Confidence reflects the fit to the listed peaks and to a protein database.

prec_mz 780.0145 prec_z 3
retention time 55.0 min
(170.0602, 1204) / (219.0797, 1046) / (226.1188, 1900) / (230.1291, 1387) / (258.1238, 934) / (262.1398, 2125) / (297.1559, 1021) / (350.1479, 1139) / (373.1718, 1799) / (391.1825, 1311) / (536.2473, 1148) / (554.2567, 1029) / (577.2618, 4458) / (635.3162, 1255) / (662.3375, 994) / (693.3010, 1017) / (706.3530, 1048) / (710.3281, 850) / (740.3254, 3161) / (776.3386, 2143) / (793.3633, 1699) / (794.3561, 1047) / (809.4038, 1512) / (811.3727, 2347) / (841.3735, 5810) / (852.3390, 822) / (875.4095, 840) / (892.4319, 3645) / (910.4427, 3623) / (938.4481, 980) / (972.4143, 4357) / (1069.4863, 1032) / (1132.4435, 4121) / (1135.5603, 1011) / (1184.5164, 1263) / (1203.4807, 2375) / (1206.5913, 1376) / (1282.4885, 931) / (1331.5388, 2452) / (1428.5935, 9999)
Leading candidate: WASVEHTVPGAAC(+57.02)MTYWEDK, 99%
Modifications: carbamidomethylation on C13
Chemical formula: C104H148N26O32S2
Mass error: +1.0 ppm
What each peak is: 226.1188 [int. PGA] | 230.1291 [a2+] | 258.1238 [b2+] | 262.1398 [y2+] | 297.1559 [int. PGAA] | 350.1479 [int. YW] | 373.1718 [y3-H2O+] | 391.1825 [y3+] | 577.2618 [y4+] | 710.3281 [b6+] | 740.3254 [y5+] | 793.3633 [b7-H2O+] | 811.3727 [b7+] | 841.3735 [y6+] | 892.4319 [b8-H2O+] | 910.4427 [b8+] | 972.4143 [y7+] | 1132.4435 [y8+] | 1135.5603 [b11+] | 1203.4807 [y9+] | 1206.5913 [b12+] | 1331.5388 [y11+] | 1428.5935 [y12+]
Apparently also in the isolation window: DMQDMEFTVEEGK [z=2] - 662.3375 [y6+] | 809.4038 [y7+] | 938.4481 [y8+] | 1069.4863 [y9+] | 1184.5164 [y10+]

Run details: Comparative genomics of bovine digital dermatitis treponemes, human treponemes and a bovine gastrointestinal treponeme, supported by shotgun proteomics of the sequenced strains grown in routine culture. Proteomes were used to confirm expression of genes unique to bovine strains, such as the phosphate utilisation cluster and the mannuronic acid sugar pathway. Sample conditions: organism: Treponema phagedenis; material: cell pellet. Protease used: trypsin. Instrument of acquisition: Q Exactive.